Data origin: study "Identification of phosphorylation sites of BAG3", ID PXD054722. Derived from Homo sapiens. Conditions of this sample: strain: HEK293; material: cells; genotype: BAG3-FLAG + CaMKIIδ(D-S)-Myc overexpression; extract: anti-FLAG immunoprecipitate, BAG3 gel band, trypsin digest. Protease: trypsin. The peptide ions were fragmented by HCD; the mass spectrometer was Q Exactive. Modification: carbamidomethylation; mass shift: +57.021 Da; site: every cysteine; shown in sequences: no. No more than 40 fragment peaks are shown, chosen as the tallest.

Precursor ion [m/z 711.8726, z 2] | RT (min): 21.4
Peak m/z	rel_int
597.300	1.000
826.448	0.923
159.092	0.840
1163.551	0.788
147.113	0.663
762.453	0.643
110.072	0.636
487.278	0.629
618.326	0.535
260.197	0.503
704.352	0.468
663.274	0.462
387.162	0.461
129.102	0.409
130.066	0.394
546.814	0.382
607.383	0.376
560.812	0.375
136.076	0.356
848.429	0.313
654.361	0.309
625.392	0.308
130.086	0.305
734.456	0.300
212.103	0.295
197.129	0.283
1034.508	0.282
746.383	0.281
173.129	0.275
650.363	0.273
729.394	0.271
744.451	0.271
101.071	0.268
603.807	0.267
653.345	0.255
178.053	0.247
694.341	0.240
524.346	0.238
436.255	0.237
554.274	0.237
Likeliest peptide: DRDPLPPGWEIK
How sure: 99%
Elemental formula: C65H99N17O19
Calculated mass: 1421.7303 Da
Precursor mass error: +0.2 ppm
Matched intensity: 43%
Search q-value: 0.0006
Termini: one end was not made by the enzyme
Residues the ladder does not order: R2-D3, P4-L5, P7-G8
Matched peaks: 147.113 is y1 | 260.197 is y2 | 729.394 is y6 | 826.448 is y7 | 654.361 is y11^2 | 387.162 is b3 | 597.300 is b5 | 848.429 is b8 | 1034.508 is b9 | 1163.551 is b10 | 129.102 is y1-18 | 130.086 is y1-17 | 159.092 is imm(W)